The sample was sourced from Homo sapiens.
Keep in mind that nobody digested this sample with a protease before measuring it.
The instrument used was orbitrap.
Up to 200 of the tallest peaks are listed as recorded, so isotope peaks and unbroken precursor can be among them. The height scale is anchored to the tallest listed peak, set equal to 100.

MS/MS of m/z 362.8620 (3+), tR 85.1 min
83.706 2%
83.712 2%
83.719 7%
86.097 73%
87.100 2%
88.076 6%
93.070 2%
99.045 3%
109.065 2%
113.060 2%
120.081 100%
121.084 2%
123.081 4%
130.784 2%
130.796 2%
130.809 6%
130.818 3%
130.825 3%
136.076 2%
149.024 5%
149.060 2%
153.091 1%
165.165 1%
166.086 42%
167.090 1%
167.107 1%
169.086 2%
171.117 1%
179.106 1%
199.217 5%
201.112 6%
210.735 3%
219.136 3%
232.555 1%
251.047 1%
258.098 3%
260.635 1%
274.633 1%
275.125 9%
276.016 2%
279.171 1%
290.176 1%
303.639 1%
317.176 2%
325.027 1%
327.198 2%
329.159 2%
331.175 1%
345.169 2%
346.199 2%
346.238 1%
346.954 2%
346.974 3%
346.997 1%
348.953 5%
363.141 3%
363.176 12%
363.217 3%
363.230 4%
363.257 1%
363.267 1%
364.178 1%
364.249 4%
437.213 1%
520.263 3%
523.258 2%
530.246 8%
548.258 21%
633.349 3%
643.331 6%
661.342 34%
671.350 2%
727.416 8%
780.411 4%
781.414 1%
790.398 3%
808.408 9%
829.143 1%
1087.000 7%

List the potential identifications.
HHSSVIFIF - 0.99

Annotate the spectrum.
166.086,y1
279.171,y2
317.176,y8+++
275.125,b2
548.258,b5
274.633,b5++
661.342,b6
331.175,b6++
808.408,b7
530.246,b5-H2O
643.331,b6-H2O
790.398,b7-H2O
520.263,a5
633.349,a6
780.411,a7
86.097,immonium L/I
120.081,immonium F
87.100,immonium L/I iso1
121.084,immonium F iso1
167.090,y1 iso1
781.414,a7 iso1